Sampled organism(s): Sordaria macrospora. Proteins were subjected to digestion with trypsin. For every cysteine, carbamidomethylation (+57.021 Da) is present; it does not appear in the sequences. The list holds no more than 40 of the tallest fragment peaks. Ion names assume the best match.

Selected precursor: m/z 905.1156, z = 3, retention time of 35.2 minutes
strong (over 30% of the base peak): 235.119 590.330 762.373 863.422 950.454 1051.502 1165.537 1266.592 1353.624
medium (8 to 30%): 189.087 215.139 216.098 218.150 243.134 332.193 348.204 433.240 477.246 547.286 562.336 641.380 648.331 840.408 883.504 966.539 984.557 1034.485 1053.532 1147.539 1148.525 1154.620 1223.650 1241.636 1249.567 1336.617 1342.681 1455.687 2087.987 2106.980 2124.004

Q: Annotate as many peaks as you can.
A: 218.150 y2 +AK | 332.193 y3 +N | 433.240 y4 +T | 547.286 y5 +N | 648.331 y6 +T | 762.373 y7 +N | 863.422 y8 +T | 950.454 y9 +S | 1051.502 y10 +T | 1165.537 y11 +N | 1266.592 y12 +T | 1353.624 y13 +S | 2124.004 y21 | 243.134 b2 +LE | 477.246 b4 +PH | 590.330 b5 +L | 883.504 b8 +PPV | 984.557 b9 +T | 1034.485 y10-NH3 | 1147.539 y11-H2O | 1148.525 y11-NH3 | 1249.567 y12-NH3 | 2106.980 y21-NH3 | 966.539 b9-H2O | 1154.620 b11-H2O | 215.139 a2 | 562.336 a5 | 189.087 int. TS | 216.098 int. TN | 235.119 int. PH | 348.204 int. PHL | 641.380 int. PHLPPV

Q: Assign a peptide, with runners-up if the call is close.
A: LEPHLPPVTSTSTSTNTSTNTNTNAK (secure)

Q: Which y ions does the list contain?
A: y2, y3, y4, y5, y6, y7, y8, y9, y10, y11, y12, y13 and y21.